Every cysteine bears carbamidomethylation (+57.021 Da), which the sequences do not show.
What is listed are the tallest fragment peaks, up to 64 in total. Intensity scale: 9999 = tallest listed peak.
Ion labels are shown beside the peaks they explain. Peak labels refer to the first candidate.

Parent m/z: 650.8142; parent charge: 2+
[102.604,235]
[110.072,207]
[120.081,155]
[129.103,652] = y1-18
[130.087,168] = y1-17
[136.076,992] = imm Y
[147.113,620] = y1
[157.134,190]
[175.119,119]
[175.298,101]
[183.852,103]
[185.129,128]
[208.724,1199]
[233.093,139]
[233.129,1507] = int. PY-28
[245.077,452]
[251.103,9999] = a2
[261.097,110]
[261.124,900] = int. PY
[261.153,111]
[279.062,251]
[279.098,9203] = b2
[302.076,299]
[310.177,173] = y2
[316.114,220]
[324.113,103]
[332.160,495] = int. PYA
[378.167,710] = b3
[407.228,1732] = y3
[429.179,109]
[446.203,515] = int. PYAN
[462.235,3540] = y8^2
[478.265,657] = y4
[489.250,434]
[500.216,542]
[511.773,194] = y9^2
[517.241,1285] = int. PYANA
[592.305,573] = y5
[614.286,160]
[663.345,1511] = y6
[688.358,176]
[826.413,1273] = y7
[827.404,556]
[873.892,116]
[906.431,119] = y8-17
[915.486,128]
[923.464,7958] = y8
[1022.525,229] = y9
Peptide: DYVPYANAPYK
Certainty: confident
Mods: none; Monoisotopic mass: 1299.6136 Da; Mass error: +0.2 ppm; Share of listed intensity explained: 88%; Protein: Probable methyltransferase PMT2 (At1g26850, B9DFI7); Location: 148-158; Taxon: Arabidopsis thaliana; Order taken from the database: D1-Y2

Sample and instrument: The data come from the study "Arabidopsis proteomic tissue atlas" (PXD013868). The analysed material came from Arabidopsis thaliana. Atlas of the proteome and phosphoproteome of 30 tissues of Arabidopsis thaliana Col-0, with protein complex profiling by size-exclusion chromatography in leaf, flower and root, and a seed protein chase experiment with cycloheximide or MG132 over 8 to 24 h. Each sample was deeply fractionated offline, so runs are fractions of samples. Recorded for this sample: strain: Columbia-0; genotype: wild type. Proteolysis was carried out with trypsin. The instrument in this experiment was Q Exactive HF; ions were fragmented by HCD.